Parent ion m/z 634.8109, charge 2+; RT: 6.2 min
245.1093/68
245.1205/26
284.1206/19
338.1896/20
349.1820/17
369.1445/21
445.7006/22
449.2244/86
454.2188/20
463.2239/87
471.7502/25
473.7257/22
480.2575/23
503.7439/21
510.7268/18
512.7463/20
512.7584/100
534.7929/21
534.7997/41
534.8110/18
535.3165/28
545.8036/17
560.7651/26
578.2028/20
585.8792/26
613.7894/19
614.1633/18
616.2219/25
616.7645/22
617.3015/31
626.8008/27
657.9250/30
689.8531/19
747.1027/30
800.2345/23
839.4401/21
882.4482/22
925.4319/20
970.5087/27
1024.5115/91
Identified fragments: b9 (925.4319), b9^2 (463.2239), b10 +V (1024.5115), b10^2 (512.7584), b9-H2O^2 (454.2188)
Putative IDs:
- PSTSEKASHVPE, 55%
- something else, 45%

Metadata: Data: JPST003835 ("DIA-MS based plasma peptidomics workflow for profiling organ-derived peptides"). Sample origin: Mus musculus. A protease was not used on the sample before the peptides were measured. MS instrument: timsTOF HT.